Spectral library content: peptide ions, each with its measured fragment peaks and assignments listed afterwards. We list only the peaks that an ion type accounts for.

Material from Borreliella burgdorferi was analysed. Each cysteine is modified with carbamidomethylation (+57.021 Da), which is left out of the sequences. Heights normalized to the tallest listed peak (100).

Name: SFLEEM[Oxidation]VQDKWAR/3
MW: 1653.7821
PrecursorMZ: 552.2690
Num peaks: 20
102.055 7 imm(E)
120.081 35 imm(F)
175.119 23 y1+
207.113 100 a2+
235.108 26 b2+
432.240 10 y3+
525.264 11 y8++
560.332 13 y4+
580.780 9 y9-H2O++
589.786 13 y9++
622.307 12 y10-CH4SO++
645.301 10 y10-H2O++
654.308 21 y10++
675.358 17 y5+
678.850 27 y11-CH4SO++
710.849 31 y11++
803.418 29 y6+
902.485 23 y7+
985.523 10 y8-CH4SO+
1114.567 8 y9-CH4SO+
Probability correct: 0.99

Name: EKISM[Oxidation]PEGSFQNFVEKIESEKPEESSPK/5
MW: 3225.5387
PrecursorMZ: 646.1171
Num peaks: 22
120.081 77 imm(F)
129.102 100 y1-H2O+
147.113 22 y1+
240.135 35 b2-H2O+
244.166 35 y2+
258.145 18 b2+
284.125 15 int. PEG
344.177 22 y9+++
418.232 14 y4+
541.300 16 b5-CH4SO+
587.288 28 b5-H2O+
605.299 19 b5+
773.369 85 y7+
799.396 16 y21+++
808.908 18 y14++
858.440 15 y15++
858.941 22 y15++ isotope
901.465 27 y8+
988.999 19 y17++
1053.028 14 y18++
1117.536 25 y10+
1246.583 21 y11+
Probability correct: 0.99

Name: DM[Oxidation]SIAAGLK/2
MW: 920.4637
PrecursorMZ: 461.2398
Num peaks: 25
84.081 24 imm(K-NH3)
86.096 100 imm(L/I)
88.039 6 a1+
101.071 6 int. AG-CO
129.066 4 int. AG
129.102 47 y1-H2O+
130.086 13 y1-NH3+
147.113 21 y1+
183.113 5 int. SI-H2O
199.071 11 b2-CH4SO+
201.123 8 int. SI
242.150 9 int. AGL
260.197 5 y2+
263.070 15 b2+
313.188 5 int. IAAG
317.219 12 y3+
332.091 7 b3-H2O+
350.102 4 b3+
388.256 14 y4+
389.255 4 y4+ isotope
429.240 8 prec-CH4SO++
459.293 36 y5+
572.378 16 y6+
641.399 7 y7-H2O+
659.410 52 y7+
Probability correct: 0.99